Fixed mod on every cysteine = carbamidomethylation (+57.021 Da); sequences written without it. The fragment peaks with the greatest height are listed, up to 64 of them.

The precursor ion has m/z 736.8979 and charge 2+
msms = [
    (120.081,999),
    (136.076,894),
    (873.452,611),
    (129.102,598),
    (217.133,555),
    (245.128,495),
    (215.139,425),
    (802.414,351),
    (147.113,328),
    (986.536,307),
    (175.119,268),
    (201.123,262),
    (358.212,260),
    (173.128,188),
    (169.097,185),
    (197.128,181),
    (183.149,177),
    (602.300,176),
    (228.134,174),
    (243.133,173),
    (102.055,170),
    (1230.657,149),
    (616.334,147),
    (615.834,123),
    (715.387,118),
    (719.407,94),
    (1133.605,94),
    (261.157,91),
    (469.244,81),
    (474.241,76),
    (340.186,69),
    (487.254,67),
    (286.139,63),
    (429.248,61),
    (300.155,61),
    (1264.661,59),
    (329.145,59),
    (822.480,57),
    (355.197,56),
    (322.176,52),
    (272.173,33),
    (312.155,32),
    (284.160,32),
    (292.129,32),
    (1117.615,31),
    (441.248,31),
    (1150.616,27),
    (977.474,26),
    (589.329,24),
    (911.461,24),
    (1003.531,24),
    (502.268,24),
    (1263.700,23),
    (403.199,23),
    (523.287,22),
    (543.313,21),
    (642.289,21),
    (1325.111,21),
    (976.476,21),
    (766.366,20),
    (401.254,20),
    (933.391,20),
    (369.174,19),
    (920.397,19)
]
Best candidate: ELPFLASIQNQGR, firm
Mods: none; Formula: C65H105N19O20; Theoretical neutral mass: 1471.7783 Da; Error: +2.0 ppm; Intensity explained: 64%; Cleavages seen: 9 of 12; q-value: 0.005; Protein match: Azurocidin (AZU1, A0AAA9RU90); Position in protein: 243-255; Precursor neutral mass: 1471.781 Da; Cleavage: one end was not made by the enzyme
Explained peaks: 102.06 (a(1)), 120.08 (imm(F)), 173.13 (internal SI-28), 175.12 (y(1)), 201.12 (internal SI), 215.14 (a(2)), 217.13 (internal PF-28), 243.13 (b(2)), 245.13 (internal PF), 261.16 (internal FL), 322.18 (b(3)-18), 340.19 (b(3)), 358.21 (internal LPF), 429.25 (internal PFLA), 469.24 (b(4)-18), 474.24 (y(4)), 487.25 (b(4)), 602.30 (y(5)), 615.83 (y(11)^2+), 616.33 (y(11)^2+ isotope), 715.39 (y(6)), 802.41 (y(7)), 873.45 (y(8)), 986.54 (y(9)), 1133.61 (y(10)), 1230.66 (y(11))

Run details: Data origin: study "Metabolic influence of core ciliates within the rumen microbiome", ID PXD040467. Source organism: Bos taurus. Experimental condition: material: rumen fluid; extract: SDS lysate, in-gel tryptic digest. The digest was prepared with trypsin. The measurements were made on Q Exactive HF.